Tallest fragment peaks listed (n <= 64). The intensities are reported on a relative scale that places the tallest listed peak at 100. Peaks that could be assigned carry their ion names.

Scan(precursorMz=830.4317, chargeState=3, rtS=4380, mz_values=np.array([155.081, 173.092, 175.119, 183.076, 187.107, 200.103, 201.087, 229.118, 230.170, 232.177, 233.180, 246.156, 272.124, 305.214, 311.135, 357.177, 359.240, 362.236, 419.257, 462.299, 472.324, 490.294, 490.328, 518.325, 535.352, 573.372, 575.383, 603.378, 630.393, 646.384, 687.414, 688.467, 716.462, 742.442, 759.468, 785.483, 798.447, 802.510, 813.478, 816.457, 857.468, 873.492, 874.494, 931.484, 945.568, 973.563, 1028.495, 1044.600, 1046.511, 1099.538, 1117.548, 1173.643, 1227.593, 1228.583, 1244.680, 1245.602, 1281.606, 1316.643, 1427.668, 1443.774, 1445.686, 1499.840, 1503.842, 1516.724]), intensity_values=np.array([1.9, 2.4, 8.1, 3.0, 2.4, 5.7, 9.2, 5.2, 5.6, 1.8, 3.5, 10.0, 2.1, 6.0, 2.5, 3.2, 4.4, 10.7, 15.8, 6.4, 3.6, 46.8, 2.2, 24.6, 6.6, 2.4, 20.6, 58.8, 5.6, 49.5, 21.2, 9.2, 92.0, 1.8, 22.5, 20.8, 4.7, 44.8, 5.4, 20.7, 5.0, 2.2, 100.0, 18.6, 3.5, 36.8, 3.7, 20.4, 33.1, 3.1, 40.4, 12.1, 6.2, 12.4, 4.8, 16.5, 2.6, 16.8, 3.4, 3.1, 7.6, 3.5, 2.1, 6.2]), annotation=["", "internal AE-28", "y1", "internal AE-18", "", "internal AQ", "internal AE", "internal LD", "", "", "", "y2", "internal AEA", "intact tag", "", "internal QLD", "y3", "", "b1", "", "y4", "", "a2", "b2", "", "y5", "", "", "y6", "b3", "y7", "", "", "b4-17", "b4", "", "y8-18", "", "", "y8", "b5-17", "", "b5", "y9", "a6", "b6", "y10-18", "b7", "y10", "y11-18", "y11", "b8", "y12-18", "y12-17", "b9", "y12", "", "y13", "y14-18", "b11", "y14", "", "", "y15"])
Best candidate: [+304.2071]-NVQLDVAEAQADDEGGTLIAR, 99%
Modified residues: a TMTpro tag on the N-terminus
Formula: C98[13C]7H174N28[15N]2O39
Monoisotopic mass: 2488.2730 Da
Matched intensity: 63%
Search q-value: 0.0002
Protein match: Zinc finger FYVE domain-containing protein 1 (Zfyve1, D4A3T4)
Taxon: Rattus norvegicus
Measured neutral mass: 2488.273 Da

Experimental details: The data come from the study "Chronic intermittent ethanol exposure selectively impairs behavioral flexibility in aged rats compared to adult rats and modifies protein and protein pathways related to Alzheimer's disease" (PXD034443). The biological source of the sample is Rattus norvegicus. Experimental condition: material: hippocampus; time: aged (70 weeks old at start); tmt mix: ethanol gavage and water gavage rats; fraction: 11. Digestion was done with trypsin. The data come from Q Exactive HF.